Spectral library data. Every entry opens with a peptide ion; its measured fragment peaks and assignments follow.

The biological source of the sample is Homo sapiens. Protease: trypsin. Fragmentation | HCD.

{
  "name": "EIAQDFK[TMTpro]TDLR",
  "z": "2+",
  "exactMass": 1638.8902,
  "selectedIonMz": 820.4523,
  "masses": [112.0870, 156.1130, 158.0925, 175.1188, 197.1283, 200.1028, 215.1389, 225.1233, 230.1714, 233.1793, 243.1337, 271.1763, 288.2028, 296.1599, 298.1030, 305.2147, 315.1297, 386.2026, 388.2892, 403.2289, 434.2575, 504.2769, 542.3283, 592.3463, 649.3841, 663.8699, 679.3776, 699.3881, 707.3719, 737.5206, 755.9313, 792.4608, 796.4534, 811.4495, 911.4809, 921.5168, 922.5106, 923.5107, 926.5191, 928.5301, 1039.5380, 1083.6504, 1110.5753, 1198.6829, 1309.7072, 1326.7340, 1334.6930, 1335.6917, 1352.7020, 1397.7692, 1407.7181, 1410.7311, 1444.7252, 1460.7472, 1461.7422, 1464.7531, 1465.7587, 1477.7648, 1478.7604, 1479.7592, 1482.7684, 1483.7742, 1506.7451, 1509.7639],
  "heights": [2, 3, 2, 21, 5, 2, 25, 3, 4, 2, 7, 5, 100, 2, 2, 4, 4, 2, 3, 3, 2, 3, 11, 3, 2, 2, 3, 5, 5, 2, 3, 3, 7, 7, 3, 2, 5, 7, 3, 4, 2, 5, 3, 7, 2, 3, 2, 3, 11, 8, 3, 2, 2, 7, 12, 5, 6, 8, 28, 37, 15, 18, 2, 2],
  "ion": ["imm R-NH3", "", "y1-NH3+", "y1+", "", "internal AQ", "a2+", "b2-H2O+", "", "", "b2+", "y2-NH3+", "y2+", "b3-H2O+", "", "intact tag", "internal AQD", "y3-NH3+", "", "y3+", "", "y4+", "y6++", "", "internal K[TMTpro]TD", "y8++", "", "y9++", "", "", "y10++", "", "internal DFK[TMTpro]T", "p-H2O++", "", "", "", "", "", "", "", "y6+", "", "y7+", "y8-NH3+", "y8+", "b9-H2O+", "", "b9+", "y9+", "", "", "", "", "", "", "", "", "", "", "", "", "", ""]
}
Chance of being right: 0.99

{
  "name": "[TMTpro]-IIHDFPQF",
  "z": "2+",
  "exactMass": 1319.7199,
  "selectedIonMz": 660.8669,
  "masses": [110.0712, 115.0865, 120.0807, 136.0754, 159.0914, 166.0861, 181.1081, 198.1235, 217.1330, 226.1183, 227.1027, 230.1706, 231.1125, 233.1805, 235.1070, 244.1289, 245.1281, 251.1493, 253.0928, 276.1340, 277.1181, 294.1445, 305.2150, 320.7279, 334.7249, 356.2462, 366.1768, 373.1879, 374.1706, 378.2411, 382.1508, 390.3044, 391.1971, 392.2382, 400.1605, 418.2993, 436.2556, 442.7694, 451.3207, 451.7749, 465.7723, 479.2978, 503.3886, 505.2790, 514.2964, 531.3829, 538.2646, 564.4036, 571.2542, 627.8790, 640.4474, 653.3824, 663.3611, 668.4407, 685.4698, 691.3584, 750.4829, 782.4659, 783.4683, 812.4502, 819.5051, 823.4788, 902.5418, 930.5369],
  "heights": [51, 19, 17, 7, 7, 2, 2, 17, 3, 50, 2, 4, 3, 3, 2, 4, 3, 3, 14, 16, 15, 9, 11, 2, 27, 8, 7, 3, 16, 2, 3, 15, 28, 100, 3, 55, 10, 8, 10, 15, 13, 6, 5, 4, 4, 68, 3, 3, 7, 2, 5, 3, 2, 11, 2, 7, 8, 2, 56, 2, 2, 3, 12, 8],
  "ion": ["imm H", "", "imm F", "", "", "y1+", "", "internal PQ-CO", "internal FP-CO", "internal PQ", "", "", "", "", "", "", "internal FP", "internal IH", "internal HD", "y2-H2O+", "y2-NH3+", "y2+", "intact tag", "", "", "", "internal IHD", "y3-H2O+", "y3-NH3+", "", "", "a1+", "y3+", "b4++", "internal HDF", "b1+", "", "", "", "", "b5++", "", "a2+", "", "b6++", "b2+", "y4+", "", "", "", "a3+", "", "", "b3+", "", "", "", "", "b4+", "", "", "", "a5+", "b5+"]
}
Chance of being right: 0.99

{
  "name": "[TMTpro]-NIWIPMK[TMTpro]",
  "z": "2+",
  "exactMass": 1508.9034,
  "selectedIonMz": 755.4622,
  "masses": [110.0713, 120.0809, 136.0753, 158.0924, 159.0913, 174.0549, 175.1187, 195.0872, 227.7468, 228.1344, 230.1711, 232.1780, 233.1816, 249.0981, 272.1747, 300.1700, 305.2146, 323.2265, 375.2059, 388.2900, 391.2644, 419.2580, 423.1993, 434.2578, 451.3213, 452.2838, 485.3047, 504.3473, 505.2946, 517.2798, 518.2772, 519.2762, 522.2826, 532.3425, 538.3516, 582.3617, 589.3654, 598.3593, 614.3553, 642.3540, 658.3864, 674.4382, 679.3369, 679.4135, 690.4267, 701.3961, 718.4207, 727.4350, 739.1222, 792.4955, 799.3975, 803.5121, 815.3987, 823.4446, 831.5056, 860.4464, 975.4819, 978.5760, 1032.4928, 1348.7715, 1352.7402, 1353.7642, 1354.7463, 1398.6753],
  "heights": [21, 3, 3, 2, 4, 4, 6, 2, 5, 2, 9, 2, 6, 3, 2, 3, 13, 5, 2, 2, 4, 42, 2, 6, 23, 3, 2, 16, 4, 2, 4, 4, 2, 41, 2, 4, 4, 2, 3, 11, 4, 5, 3, 100, 18, 2, 57, 4, 2, 12, 3, 7, 2, 2, 36, 4, 2, 2, 3, 5, 2, 2, 2, 2],
  "ion": ["", "", "", "", "imm W", "", "", "", "", "", "", "", "", "", "internal IW-CO", "internal IW", "intact tag", "", "", "", "a1+", "b1+", "", "", "y1+", "", "", "a2+", "", "", "", "", "", "b2+", "", "y2+", "", "", "", "", "", "", "", "y3+", "a3+", "b3-NH3+", "b3+", "", "", "y4+", "", "a4+", "", "", "b4+", "", "", "y5+", "", "", "", "", "", ""]
}
Chance of being right: 0.99